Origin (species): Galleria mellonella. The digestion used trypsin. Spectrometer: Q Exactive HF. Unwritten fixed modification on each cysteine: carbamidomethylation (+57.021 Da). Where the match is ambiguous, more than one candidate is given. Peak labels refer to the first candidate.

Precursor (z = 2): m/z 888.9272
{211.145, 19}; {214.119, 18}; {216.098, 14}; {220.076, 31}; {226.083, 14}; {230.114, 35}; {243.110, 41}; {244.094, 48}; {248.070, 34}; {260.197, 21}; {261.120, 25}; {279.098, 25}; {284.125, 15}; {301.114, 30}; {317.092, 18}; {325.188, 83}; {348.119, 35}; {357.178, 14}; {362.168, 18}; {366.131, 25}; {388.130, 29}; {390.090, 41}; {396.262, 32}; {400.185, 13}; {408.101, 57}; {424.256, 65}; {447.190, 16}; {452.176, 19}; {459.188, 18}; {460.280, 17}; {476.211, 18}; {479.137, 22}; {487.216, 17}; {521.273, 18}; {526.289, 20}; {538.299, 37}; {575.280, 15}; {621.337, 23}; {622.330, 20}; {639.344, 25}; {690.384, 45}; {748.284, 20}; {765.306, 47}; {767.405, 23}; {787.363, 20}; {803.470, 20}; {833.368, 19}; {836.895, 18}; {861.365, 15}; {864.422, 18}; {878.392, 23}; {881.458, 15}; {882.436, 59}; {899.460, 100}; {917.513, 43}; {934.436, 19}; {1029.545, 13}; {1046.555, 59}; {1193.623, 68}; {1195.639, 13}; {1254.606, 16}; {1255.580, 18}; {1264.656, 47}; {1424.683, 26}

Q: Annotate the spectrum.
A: 243.110 = y2-H2O | 244.094 = y2-NH3 | 261.120 = y2 | 279.098 = b2 | 301.114 = GNE internal | 325.188 = PLN internal | 348.119 = b3-H2O | 357.178 = NEI internal | 362.168 = y3 | 366.131 = b3 | 400.185 = VGNE internal | 424.256 = PLNV internal | 447.190 = b4-H2O | 459.188 = y4-NH3 | 476.211 = y4 | 538.299 = PLNVN internal | 575.280 = y5 | 639.344 = PLNVNT internal | 748.284 = b7-NH3 | 765.306 = b7 | 861.365 = b8-NH3 | 878.392 = b8 | 881.458 = y8-H2O | 882.436 = y8-NH3 | 899.460 = y8

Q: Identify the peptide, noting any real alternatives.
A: YDSVGNEIPLNVNTQN (prob. 99%)